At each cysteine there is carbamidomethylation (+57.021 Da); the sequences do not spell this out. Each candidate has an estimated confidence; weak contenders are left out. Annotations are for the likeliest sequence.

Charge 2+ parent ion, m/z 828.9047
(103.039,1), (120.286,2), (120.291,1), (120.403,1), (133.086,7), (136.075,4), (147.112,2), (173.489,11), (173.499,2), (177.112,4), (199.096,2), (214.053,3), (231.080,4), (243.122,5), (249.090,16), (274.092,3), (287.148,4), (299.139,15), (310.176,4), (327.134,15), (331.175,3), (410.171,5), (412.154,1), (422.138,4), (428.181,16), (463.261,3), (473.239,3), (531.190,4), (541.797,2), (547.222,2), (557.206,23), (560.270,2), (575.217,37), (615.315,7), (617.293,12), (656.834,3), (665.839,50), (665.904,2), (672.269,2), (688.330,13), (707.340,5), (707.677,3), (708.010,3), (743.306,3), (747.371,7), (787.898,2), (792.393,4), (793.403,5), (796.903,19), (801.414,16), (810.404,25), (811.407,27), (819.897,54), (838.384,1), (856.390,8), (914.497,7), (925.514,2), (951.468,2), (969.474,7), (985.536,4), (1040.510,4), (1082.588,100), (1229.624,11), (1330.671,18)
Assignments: y1 at 147.112, y2 at 310.176, y3 at 473.239, y4 at 560.270, y5 at 617.293, y6 at 688.330, y7 at 801.414, y8 at 914.497, y9 at 985.536, y10 at 1082.588, y10++ at 541.797, y11 at 1229.624, y11++ at 615.315, y12 at 1330.671, y12++ at 665.839, y13++ at 747.371, b2 at 327.134, b3 at 428.181, b4 at 575.217, b5 at 672.269, b6 at 743.306, b7 at 856.390, b8 at 969.474, b9 at 1040.510, y12-H2O++ at 656.834, b3-H2O at 410.171, b4-H2O at 557.206, b7-CH4SO at 792.393, b7-H2O at 838.384, b8-H2O at 951.468, a2 at 299.139, a4 at 547.222, p-CH4SO++ at 796.903, p-H2O++ at 819.897, internal TM(+15.99)-H2O at 231.080, internal TM(+15.99) at 249.090, internal YTM(+15.99) at 412.154, immonium Y at 136.075
Proposed sequence: YYTM(+15.99)PALLAGSYYK
Certainty: near certain
Could also be: n/a
Modified residues: oxidation on M4; Chemical formula: C79H113N15O22S; Calculated monoisotopic mass: 1655.7905 Da; Precursor error: +2.6 ppm; Intensity explained: 79%; Backbone bonds with an ion: 13 of 13; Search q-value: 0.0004; Order not shown by the fragments: none

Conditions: Proteolysis was carried out with trypsin. MS2 spectra: HCD, acquired on Orbitrap Fusion.